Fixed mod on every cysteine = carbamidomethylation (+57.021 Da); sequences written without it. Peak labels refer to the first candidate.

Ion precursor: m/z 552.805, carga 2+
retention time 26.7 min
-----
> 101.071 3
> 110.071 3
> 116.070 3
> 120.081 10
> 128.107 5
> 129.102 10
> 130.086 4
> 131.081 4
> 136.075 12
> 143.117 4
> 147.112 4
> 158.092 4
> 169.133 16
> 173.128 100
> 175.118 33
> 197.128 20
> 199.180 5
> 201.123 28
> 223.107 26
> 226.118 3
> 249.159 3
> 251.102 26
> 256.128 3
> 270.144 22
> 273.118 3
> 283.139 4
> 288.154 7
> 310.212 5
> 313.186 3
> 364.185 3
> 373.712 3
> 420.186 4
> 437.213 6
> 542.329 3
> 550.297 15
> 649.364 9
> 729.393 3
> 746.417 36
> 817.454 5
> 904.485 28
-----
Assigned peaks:
  120.081 imm F
  158.092 y1-NH3
  169.133 internal-PV-CO
  173.128 a2
  175.118 y1
  197.128 internal-PV
  201.123 b2
  256.128 internal-SAP
  270.144 b3-H2O
  273.118 y2-NH3
  288.154 b3
  310.212 internal-PVI
  373.712 y6 2+
  420.186 y3-NH3
  437.213 y3
  550.297 y4
  649.364 y5
  729.393 y6-NH3
  746.417 y6
  817.454 y7
  904.485 y8
Likeliest peptide: SLSAPVIFDR (secure)
Modifications: none | Molecular formula: C50H81N13O15 | Bonds covered: 7 of 9 | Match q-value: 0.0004 | Observed mass: 1103.595 Da | Order not shown by the fragments: S1-L2, F8-D9

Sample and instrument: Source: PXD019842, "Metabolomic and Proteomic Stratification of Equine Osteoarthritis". The material is from Equus caballus. Experimental condition: material: synovial fluid; extract: ProteoMiner depleted. Proteins were cut into peptides with trypsin. Acquisition was done on Q Exactive.